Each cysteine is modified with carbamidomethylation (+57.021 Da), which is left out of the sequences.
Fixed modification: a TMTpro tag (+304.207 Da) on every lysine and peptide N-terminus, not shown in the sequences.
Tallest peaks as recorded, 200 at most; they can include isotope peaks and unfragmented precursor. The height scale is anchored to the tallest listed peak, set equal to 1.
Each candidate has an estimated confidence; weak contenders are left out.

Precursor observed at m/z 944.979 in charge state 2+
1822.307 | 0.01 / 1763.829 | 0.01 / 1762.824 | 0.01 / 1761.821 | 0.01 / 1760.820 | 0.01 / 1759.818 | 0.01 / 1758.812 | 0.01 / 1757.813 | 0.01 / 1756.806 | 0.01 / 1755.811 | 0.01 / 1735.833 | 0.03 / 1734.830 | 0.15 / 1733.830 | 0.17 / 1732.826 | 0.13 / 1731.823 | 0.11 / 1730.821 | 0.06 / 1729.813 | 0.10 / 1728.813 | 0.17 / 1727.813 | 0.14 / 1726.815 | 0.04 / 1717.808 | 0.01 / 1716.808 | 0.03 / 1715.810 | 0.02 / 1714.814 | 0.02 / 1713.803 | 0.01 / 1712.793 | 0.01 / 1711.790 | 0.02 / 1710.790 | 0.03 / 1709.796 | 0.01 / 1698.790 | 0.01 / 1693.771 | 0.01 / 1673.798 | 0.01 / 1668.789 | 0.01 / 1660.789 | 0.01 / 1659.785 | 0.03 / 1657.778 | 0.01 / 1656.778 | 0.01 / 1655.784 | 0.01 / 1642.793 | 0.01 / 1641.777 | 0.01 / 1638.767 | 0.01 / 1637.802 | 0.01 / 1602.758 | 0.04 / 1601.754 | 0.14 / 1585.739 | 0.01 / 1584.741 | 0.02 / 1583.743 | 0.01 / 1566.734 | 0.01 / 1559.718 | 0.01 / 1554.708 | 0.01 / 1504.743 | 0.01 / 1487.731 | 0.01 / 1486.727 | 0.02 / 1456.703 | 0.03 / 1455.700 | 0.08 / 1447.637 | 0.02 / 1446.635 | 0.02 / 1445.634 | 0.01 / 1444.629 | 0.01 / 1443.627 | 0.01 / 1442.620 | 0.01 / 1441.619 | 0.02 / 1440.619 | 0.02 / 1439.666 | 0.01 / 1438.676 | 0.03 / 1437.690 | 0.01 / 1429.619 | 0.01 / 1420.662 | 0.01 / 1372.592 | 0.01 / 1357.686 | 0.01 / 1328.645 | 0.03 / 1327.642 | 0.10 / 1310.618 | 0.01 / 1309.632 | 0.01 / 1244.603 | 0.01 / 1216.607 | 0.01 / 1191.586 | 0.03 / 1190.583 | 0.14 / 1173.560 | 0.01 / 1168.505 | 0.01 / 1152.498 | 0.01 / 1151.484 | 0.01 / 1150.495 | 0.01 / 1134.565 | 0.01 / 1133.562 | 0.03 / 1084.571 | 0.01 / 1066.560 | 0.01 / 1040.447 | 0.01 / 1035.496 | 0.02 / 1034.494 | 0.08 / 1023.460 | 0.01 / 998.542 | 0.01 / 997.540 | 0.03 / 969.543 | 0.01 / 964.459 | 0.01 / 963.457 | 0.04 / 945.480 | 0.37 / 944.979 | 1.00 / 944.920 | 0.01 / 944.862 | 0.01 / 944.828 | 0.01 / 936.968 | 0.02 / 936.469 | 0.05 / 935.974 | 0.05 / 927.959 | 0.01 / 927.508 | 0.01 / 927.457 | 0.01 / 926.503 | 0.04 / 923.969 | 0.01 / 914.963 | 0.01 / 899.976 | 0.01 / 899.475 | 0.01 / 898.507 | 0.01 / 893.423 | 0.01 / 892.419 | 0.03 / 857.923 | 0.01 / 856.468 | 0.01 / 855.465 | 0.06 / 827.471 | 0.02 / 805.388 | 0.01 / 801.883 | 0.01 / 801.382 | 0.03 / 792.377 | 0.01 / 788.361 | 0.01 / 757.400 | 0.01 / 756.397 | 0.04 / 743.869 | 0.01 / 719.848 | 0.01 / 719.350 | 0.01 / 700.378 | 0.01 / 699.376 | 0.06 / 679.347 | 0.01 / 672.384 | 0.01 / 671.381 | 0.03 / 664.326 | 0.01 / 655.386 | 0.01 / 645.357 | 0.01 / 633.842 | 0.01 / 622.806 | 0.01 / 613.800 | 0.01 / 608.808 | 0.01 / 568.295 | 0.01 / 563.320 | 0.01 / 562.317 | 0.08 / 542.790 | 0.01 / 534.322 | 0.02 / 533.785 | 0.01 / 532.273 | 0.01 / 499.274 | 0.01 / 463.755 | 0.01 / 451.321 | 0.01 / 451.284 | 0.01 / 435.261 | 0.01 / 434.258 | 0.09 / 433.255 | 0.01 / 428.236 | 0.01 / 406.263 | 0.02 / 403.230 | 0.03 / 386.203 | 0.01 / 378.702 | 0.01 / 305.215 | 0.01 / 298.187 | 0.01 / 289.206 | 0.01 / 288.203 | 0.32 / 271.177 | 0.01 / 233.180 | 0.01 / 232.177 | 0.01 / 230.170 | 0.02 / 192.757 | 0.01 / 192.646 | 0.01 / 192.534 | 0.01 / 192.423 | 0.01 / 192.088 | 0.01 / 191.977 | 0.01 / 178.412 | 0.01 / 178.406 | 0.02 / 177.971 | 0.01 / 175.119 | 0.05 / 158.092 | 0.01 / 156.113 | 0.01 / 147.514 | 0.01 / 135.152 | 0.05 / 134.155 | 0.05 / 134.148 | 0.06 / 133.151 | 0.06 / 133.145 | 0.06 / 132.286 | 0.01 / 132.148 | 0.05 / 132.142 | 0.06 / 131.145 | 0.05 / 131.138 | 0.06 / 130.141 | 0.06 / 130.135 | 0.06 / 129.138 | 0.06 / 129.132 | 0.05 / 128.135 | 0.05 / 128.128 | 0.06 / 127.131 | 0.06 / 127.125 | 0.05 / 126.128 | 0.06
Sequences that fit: {"EQHGVAASCLEDLR": "almost certain, 99%"}
Modifications: only the fixed ones
Formula: C72[13C]7H130N22[15N]2O27S
Intensity explained: 71%
Cleavages seen: 13 of 13
Source protein: DNA fragmentation factor subunit alpha (DFFA, O00273)
Neutral mass: 1887.943 Da
Order not fixed by the main ion series: none
Peak assignments: 126.128 = tag reporter, 127.125 = tag reporter, 127.131 = tag reporter, 128.128 = tag reporter, 128.135 = tag reporter, 129.132 = tag reporter, 129.138 = tag reporter, 130.135 = tag reporter, 130.141 = tag reporter, 131.138 = tag reporter, 131.145 = tag reporter, 132.142 = tag reporter, 132.148 = tag reporter, 133.145 = tag reporter, 133.151 = tag reporter, 134.148 = tag reporter, 134.155 = tag reporter, 135.152 = tag reporter, 158.092 = y1-NH3, 175.119 = y1, 271.177 = y2-NH3, 288.203 = y2, 289.206 = y2 M+1, 305.215 = whole tag, 386.203 = y3-NH3, 403.230 = y3, 406.263 = a1, 434.258 = b1, 435.261 = b1 M+1, 499.274 = b7(2+), 532.273 = y4, 533.785 = b8-H2O(2+), 534.322 = a2, 542.790 = b8(2+), 562.317 = b2, 563.320 = b2 M+1, 613.800 = b9-H2O(2+), 622.806 = b9(2+), 645.357 = y5, 664.326 = y12(2+), 671.381 = a3, 672.384 = a3 M+1, 679.347 = b10(2+), 699.376 = b3, 700.378 = b3 M+1, 719.350 = y13-H2O(2+), 719.848 = y13-H2O(2+) M+1, 743.869 = b11(2+), 756.397 = b4, 757.400 = b4 M+1, 788.361 = y6-NH3, 792.377 = b12-H2O(2+), 801.382 = b12(2+), 801.883 = b12(2+) M+1, 805.388 = y6, 827.471 = a5, 855.465 = b5, 856.468 = b5 M+1, 857.923 = b13(2+), 892.419 = y7, 893.423 = y7 M+1, 898.507 = a6, 926.503 = b6, 927.508 = b6 M+1, 935.974 = prec-H2O(2+), 936.469 = prec-H2O(2+) M+1, 936.968 = prec-H2O(2+) M+2, 944.979 = prec(2+), 945.480 = prec(2+) M+1, 963.457 = y8, 964.459 = y8 M+1, 969.543 = a7, 997.540 = b7, 998.542 = b7 M+1, 1034.494 = y9, 1035.496 = y9 M+1, 1066.560 = b8-H2O, 1084.571 = b8, 1133.562 = y10, 1134.565 = y10 M+1, 1173.560 = y11-NH3, 1190.583 = y11, 1191.586 = y11 M+1, 1216.607 = a9, 1244.603 = b9, 1309.632 = y12-H2O, 1310.618 = y12-NH3, 1327.642 = y12, 1328.645 = y12 M+1, 1357.686 = b10, 1437.690 = y13-H2O, 1438.676 = y13-NH3, 1455.700 = y13, 1456.703 = y13 M+1, 1486.727 = b11, 1487.731 = b11 M+1, 1583.743 = b12-H2O, 1584.741 = b12-NH3, 1585.739 = b12-NH3 M+1, 1601.754 = b12, 1602.758 = b12 M+1

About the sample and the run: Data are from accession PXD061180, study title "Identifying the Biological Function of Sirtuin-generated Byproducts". Organism: Homo sapiens. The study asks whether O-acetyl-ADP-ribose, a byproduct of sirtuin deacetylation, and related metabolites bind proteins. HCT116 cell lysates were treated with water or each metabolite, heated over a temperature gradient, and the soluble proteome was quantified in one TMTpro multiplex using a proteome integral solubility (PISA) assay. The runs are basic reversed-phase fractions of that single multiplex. Sample conditions: strain: HCT116; material: cell lysate; extract: soluble fraction after 48-58 °C heat gradient; multiplexed treatments: water control, O-acetyl-ADP-ribose, ADP-ribose, nicotinamide, NAD, AMP (1 mM each). Digest: trypsin. The instrument was Orbitrap Fusion Lumos, and the fragmentation method was HCD.